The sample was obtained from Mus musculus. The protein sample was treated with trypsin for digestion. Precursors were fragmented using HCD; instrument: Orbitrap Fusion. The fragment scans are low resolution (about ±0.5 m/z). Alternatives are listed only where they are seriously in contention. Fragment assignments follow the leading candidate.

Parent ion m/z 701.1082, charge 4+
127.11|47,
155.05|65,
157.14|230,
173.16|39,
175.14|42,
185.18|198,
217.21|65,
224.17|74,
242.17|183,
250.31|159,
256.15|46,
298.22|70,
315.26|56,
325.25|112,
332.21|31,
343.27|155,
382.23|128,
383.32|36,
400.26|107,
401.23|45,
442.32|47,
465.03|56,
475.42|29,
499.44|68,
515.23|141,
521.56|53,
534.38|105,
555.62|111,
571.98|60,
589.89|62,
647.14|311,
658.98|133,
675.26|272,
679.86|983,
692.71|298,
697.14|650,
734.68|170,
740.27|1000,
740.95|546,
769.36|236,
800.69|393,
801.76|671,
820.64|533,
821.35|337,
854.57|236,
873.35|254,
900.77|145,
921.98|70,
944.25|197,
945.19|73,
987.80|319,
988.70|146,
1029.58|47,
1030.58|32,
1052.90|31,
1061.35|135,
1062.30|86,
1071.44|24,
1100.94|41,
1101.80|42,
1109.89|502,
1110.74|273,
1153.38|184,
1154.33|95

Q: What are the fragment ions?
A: 175.14 -> y1 +R; 499.44 -> y4 +RAP; 250.31 -> y4 2+; 465.03 -> y9 2+; 521.56 -> y10 2+ +L; 589.89 -> y11 2+ +H; 647.14 -> y12 2+ +N; 515.23 -> y14 3+ +HI; 800.69 -> y15 2+ +G; 534.38 -> y15 3+; 571.98 -> y16 3+ +L; 900.77 -> y17 2+ +S; 944.25 -> y18 2+ +S; 987.80 -> y19 2+ +S; 658.98 -> y19 3+; 1061.35 -> y20 2+ +F; 1109.89 -> y21 2+ +P; 740.27 -> y21 3+; 1153.38 -> y22 2+ +S; 769.36 -> y22 3+; 801.76 -> y23 3+ +P; 873.35 -> y26 3+ +GTG; 185.18 -> b2 +SP; 242.17 -> b3 +G; 400.26 -> b5 +TG; 692.71 -> b22 3+; 224.17 -> b3-H2O; 382.23 -> b5-H2O; 1071.44 -> b12-H2O; 315.26 -> a4; 157.14 -> a2 or y1-H2O; 325.25 -> b4-H2O or y3-H2O; 343.27 -> y3 or b4; 820.64 -> y24 3+ or b25 3+; 854.57 -> y8-NH3 or y25 3+; 383.32 -> b5-H2O 13C

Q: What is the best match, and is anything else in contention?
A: {"SPGTGPSPFSSSLGHINHLGGSLDRAPR": "near certain"}